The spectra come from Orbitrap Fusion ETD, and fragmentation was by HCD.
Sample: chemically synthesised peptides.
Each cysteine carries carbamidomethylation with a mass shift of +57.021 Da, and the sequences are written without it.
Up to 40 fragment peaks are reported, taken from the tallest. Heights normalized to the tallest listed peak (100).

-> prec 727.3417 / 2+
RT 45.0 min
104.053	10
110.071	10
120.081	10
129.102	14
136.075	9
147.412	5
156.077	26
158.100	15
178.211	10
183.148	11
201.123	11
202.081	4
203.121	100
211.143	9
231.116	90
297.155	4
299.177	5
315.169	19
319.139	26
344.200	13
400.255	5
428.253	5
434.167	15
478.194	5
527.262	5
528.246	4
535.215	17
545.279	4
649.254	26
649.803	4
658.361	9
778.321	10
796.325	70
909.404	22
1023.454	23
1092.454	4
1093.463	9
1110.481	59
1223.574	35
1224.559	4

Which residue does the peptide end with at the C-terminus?
H, that is, histidine.

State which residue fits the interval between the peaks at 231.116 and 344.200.
It works out to 113.084, which fits leucine or isoleucine (L/I) (residue mass 113.084).

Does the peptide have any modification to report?
The answer is no.

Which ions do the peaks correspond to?
y1 (156.077), y2 (319.139), y3 (434.167), y4 (535.215), y5 (649.254), y6 (796.325), y7 (909.404), y8 (1023.454), y9 (1110.481), y10 (1223.574), b2 (231.116), b3 (344.200), b5 (545.279), b6 (658.361), y6-H2O (778.321), y9-NH3 (1093.463), b5-H2O (527.262), b5-NH3 (528.246), a2 (203.121), int IS (201.123), int SN (202.081), int ISN-H2O (297.155), int ISN (315.169), int ISNI (428.253), int FNTD (478.194), imm(M) (104.053), imm(H) (110.071), imm(F) (120.081), imm(Y) (136.075), y10 M+1 (1224.559)

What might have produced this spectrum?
{"MVISNIFNTDYH": 0.99}

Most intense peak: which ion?
The ion a2 gives the peak at m/z 203.121; it corresponds to the first 2 residues (MV), charge 1+, minus CO.